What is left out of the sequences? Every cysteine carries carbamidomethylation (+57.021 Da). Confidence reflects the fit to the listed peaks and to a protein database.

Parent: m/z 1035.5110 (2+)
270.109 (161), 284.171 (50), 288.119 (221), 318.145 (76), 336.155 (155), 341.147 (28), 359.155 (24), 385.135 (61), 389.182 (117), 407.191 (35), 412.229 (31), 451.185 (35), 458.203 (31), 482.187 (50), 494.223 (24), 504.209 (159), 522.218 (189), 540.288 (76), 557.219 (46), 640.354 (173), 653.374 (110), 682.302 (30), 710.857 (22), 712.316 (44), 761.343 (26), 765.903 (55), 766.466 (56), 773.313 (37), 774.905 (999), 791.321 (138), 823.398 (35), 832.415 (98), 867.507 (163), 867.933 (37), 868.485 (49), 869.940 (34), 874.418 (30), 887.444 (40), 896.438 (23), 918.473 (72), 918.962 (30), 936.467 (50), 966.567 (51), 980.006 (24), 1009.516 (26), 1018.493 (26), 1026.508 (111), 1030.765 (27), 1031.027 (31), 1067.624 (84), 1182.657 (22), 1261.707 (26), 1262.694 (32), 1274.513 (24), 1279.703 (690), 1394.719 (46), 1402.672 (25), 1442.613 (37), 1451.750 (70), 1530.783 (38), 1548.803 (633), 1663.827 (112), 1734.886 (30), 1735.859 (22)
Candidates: {"AYTADPGDPDTVTLLQQHK": 0.99}
Elemental formula: C90H140N24O32
Precursor mass error: +0.4 ppm
Explained intensity: 87%
Cleavages seen: 16 of 18
Protein: Tetratricopeptide repeat protein (MXAN_5319, Q1D1K3)
Protein positions: 175-193
Precursor neutral mass: 2069.007 Da
Residues whose order the peaks leave open: A1-Y2, H18-K19
Fragment ions: y(14)²⁺ 774.905, y(11) 1279.703, y(14) 1548.803, internal TAD 288.119, b(5) 522.218, y(11)²⁺ 640.354, y(7) 867.507, internal DPG 270.109, b(5)-H2O 504.209, b(3) 336.155, b(8) 791.321, b(4)-H2O 389.182, y(15) 1663.827, parent-H2O²⁺ 1026.508, y(5) 653.374, y(15)²⁺ 832.415, y(9) 1067.624, b(3)-H2O 318.145, y(4) 540.288, y(17)²⁺ 918.473, y(13) 1451.750, internal DPGD 385.135, y(6) 766.466, y(14)-H2O²⁺ 765.903, y(8) 966.567, internal PGDPD 482.187, y(2) 284.171, y(12) 1394.719, y(14)-H2O 1530.783, b(8)-H2O 773.313, y(16)²⁺ 867.933, b(4) 407.191, internal YTAD 451.185, y(3) 412.229, y(16) 1734.886, internal ADPG 341.147, y(11)-H2O 1261.707, a(5) 494.223, y(10) 1182.657

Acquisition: Species sampled: Myxococcus xanthus DK 1622. Recorded for this sample: strain: DK1622 background; material: cells. The digest was prepared with trypsin. Note that the data were acquired on Orbitrap Exploris 480 with HCD fragmentation.